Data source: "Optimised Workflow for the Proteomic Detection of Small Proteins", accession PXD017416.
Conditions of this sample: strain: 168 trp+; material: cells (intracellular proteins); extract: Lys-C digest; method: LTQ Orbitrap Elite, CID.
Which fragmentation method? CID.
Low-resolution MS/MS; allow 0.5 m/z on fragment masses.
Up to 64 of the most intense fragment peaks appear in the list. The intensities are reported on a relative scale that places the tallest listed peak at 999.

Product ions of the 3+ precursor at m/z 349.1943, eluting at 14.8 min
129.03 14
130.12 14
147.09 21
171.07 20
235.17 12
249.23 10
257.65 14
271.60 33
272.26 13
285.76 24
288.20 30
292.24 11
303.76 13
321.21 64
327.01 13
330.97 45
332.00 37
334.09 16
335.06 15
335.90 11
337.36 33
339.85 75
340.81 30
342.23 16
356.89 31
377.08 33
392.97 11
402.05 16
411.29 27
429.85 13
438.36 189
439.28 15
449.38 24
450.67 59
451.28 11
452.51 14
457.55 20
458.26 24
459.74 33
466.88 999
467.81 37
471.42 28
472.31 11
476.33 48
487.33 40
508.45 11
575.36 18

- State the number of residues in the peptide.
  It has 9 residues.

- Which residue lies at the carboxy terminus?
  K (lysine).

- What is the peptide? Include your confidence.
  LGYHVVTEK (very high)

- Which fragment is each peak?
  y8++ 466.88, y7++ 438.36, y4 476.33, y6++ 356.89, y5++ 288.20, b5++ 285.76, y1 147.09, b2 171.07

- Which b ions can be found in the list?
  b2 and b5.

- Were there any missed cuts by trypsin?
  Zero missed sites.

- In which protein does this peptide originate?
  Copper-exporting P-type ATPase (copA, O32220), residues 66 to 74.

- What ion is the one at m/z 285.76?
  m/z 285.76: b5++, the first 5 residues (LGYHV), charge 2+.